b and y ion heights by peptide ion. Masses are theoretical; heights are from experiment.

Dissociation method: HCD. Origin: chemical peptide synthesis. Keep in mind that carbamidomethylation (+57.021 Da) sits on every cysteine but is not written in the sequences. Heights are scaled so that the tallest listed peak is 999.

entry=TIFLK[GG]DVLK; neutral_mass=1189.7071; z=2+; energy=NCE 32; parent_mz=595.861
#m/z (Th) | height | Annotation
976.5826 | 999 | y7
829.5142 | 270 | y6
716.4301 | 320 | y5
545.3370 | 10 | y8²⁺
488.7949 | 180 | y7²⁺
475.2915 | 20 | b4
474.2922 | 90 | y4
415.2607 | 20 | y6²⁺
362.2074 | 80 | b3
359.2653 | 40 | y3
260.1969 | 40 | y2
215.1390 | 320 | b2
147.1128 | 70 | y1

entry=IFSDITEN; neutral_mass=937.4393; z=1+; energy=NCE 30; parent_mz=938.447
#m/z (Th) | height | Annotation
677.3505 | 80 | b6
576.3028 | 100 | b5
463.2187 | 999 | b4
363.1510 | 230 | y3
348.1918 | 90 | b3
262.1034 | 130 | y2
261.1598 | 470 | b2
133.0608 | 70 | y1

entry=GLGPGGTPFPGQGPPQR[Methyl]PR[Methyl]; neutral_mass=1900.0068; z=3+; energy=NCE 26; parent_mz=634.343
#m/z (Th) | height | Annotation
865.9579 | 140 | y17²⁺
856.9470 | 10 | b18²⁺
837.4471 | 110 | y16²⁺
788.9208 | 160 | y15²⁺
760.4100 | 140 | y14²⁺
731.8993 | 110 | y13²⁺
681.3755 | 999 | y12²⁺
632.8491 | 20 | y11²⁺
559.3149 | 100 | y10²⁺
540.2776 | 20 | b7
439.2299 | 20 | b6
382.2085 | 20 | b5
228.1343 | 20 | b3
171.1128 | 30 | b2

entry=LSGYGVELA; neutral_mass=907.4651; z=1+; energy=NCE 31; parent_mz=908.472
#m/z (Th) | height | Annotation
819.4247 | 200 | b8
708.3563 | 87 | y7
706.3406 | 999 | b7
577.2980 | 674 | b6
478.2296 | 812 | b5
421.2082 | 450 | b4
332.1816 | 187 | y3
258.1448 | 425 | b3
203.1390 | 325 | y2
201.1234 | 350 | b2

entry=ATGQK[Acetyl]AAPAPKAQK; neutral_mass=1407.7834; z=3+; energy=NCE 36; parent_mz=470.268
#m/z (Th) | height | Annotation
1051.6259 | 50 | y10
881.5203 | 170 | y9
810.4832 | 240 | y8
739.4461 | 779 | y7
670.3519 | 30 | b7
642.3933 | 170 | y6
618.8566 | 20 | y12²⁺
599.3148 | 90 | b6
571.3562 | 999 | y5
528.2776 | 120 | b5
526.3166 | 70 | y10²⁺
474.3035 | 80 | y4
441.2638 | 60 | y9²⁺
405.7452 | 80 | y8²⁺
370.2267 | 350 | y7²⁺
358.1721 | 40 | b4
346.2085 | 180 | y3
321.7003 | 20 | y6²⁺
300.1610 | 20 | b6²⁺
286.1818 | 150 | y5²⁺
275.1714 | 50 | y2
264.6425 | 40 | b5²⁺
173.0921 | 190 | b2
147.1128 | 80 | y1

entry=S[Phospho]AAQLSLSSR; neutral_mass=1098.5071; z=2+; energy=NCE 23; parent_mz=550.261
#m/z (Th) | height | Annotation
861.4789 | 90 | y8
790.4418 | 999 | y7
662.3832 | 579 | y6
551.2225 | 110 | b5
549.2991 | 589 | y5
462.2671 | 130 | y4
438.1384 | 130 | b4
431.2431 | 60 | y8²⁺
395.7245 | 300 | y7²⁺
349.1830 | 170 | y3
310.0799 | 210 | b3
262.1510 | 80 | y2
239.0428 | 50 | b2
175.1190 | 40 | y1

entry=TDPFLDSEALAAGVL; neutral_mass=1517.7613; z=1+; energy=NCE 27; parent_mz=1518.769
#m/z (Th) | height | Annotation
1387.6740 | 210 | b14
1302.6940 | 50 | y13
1288.6056 | 380 | b13
1231.5841 | 470 | b12
1160.5470 | 779 | b11
1089.5099 | 879 | b10
976.4258 | 999 | b9
905.3887 | 310 | b8
776.3461 | 110 | b7
689.3141 | 310 | b6
614.3872 | 20 | y7
574.2871 | 130 | b5
461.2031 | 40 | b4

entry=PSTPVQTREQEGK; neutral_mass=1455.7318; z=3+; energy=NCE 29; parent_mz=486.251
#m/z (Th) | height | Annotation
1171.6066 | 50 | y10
975.4854 | 70 | y8
847.4268 | 30 | y7
680.3468 | 649 | y12²⁺
636.8307 | 410 | y11²⁺
627.3097 | 50 | b11²⁺
586.3069 | 999 | y10²⁺
537.7805 | 90 | y9²⁺
488.2463 | 70 | y8²⁺
286.1397 | 70 | b3
204.1343 | 190 | y2
185.0921 | 140 | b2
147.1128 | 110 | y1

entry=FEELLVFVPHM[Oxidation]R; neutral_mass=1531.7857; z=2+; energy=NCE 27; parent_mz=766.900
#m/z (Th) | height | Annotation
1256.6820 | 60 | y10
1127.6394 | 80 | y9
1014.5554 | 340 | y8
977.5342 | 60 | b8
901.4713 | 719 | y7
878.4658 | 140 | b7
802.4028 | 949 | y6
731.3974 | 200 | b6
693.3659 | 20 | y11²⁺
655.3344 | 350 | y5
632.3290 | 290 | b5
628.8446 | 80 | y10²⁺
564.3234 | 50 | y9²⁺
556.2661 | 999 | y4
519.2449 | 430 | b4
507.7813 | 30 | y8²⁺
459.2133 | 20 | y3
451.2393 | 30 | y7²⁺
406.1609 | 539 | b3
322.1544 | 40 | y2
277.1183 | 340 | b2
175.1190 | 40 | y1

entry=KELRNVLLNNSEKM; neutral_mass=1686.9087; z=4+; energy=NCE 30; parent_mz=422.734
#m/z (Th) | height | Annotation
966.6095 | 30 | b8
853.5254 | 100 | b7
740.4413 | 60 | b6
722.3138 | 20 | y6
641.3729 | 30 | b5
608.2708 | 80 | y5
597.8513 | 60 | b10²⁺
540.8298 | 250 | b9²⁺
527.3300 | 20 | b4
494.2279 | 200 | y4
483.8084 | 310 | b8²⁺
427.2664 | 999 | b7²⁺
407.1959 | 160 | y3
371.2289 | 230 | b3
370.7243 | 609 | b6²⁺
321.1901 | 70 | b5²⁺
304.6391 | 20 | y5²⁺
278.1533 | 230 | y2
258.1448 | 30 | b2
247.6176 | 60 | y4²⁺
150.0583 | 80 | y1

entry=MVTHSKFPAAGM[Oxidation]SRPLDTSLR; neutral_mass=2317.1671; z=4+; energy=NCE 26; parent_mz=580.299
#m/z (Th) | height | Annotation
925.4831 | 91 | y17²⁺
831.4182 | 136 | b7
817.9196 | 91 | y15²⁺
744.3854 | 681 | y14²⁺
729.7161 | 182 | y20³⁺
696.6934 | 863 | y19³⁺
695.8590 | 318 | y13²⁺
684.3497 | 136 | b6
663.0108 | 182 | y18³⁺
660.3405 | 454 | y12²⁺
624.8219 | 227 | y11²⁺
617.3245 | 45 | y17³⁺
614.9712 | 45 | b17³⁺
591.3097 | 45 | y5
564.2869 | 363 | b11²⁺
545.6155 | 91 | y15³⁺
535.7762 | 45 | b10²⁺
500.2577 | 136 | b9²⁺
496.5927 | 999 | y14³⁺
476.2827 | 91 | y4
416.2127 | 136 | b7²⁺
332.1638 | 45 | b3
231.1162 | 182 | b2
175.1190 | 45 | y1

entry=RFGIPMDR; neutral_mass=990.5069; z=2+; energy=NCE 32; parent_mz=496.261
#m/z (Th) | height | Annotation
835.4131 | 380 | y7
817.4025 | 679 | b7
702.3755 | 110 | b6
688.3447 | 170 | y6
631.3232 | 20 | y5
571.3351 | 20 | b5
518.2391 | 210 | y4
474.2823 | 370 | b4
361.1983 | 40 | b3
304.1768 | 20 | b2
290.1459 | 20 | y2
286.1712 | 30 | b5²⁺
175.1190 | 999 | y1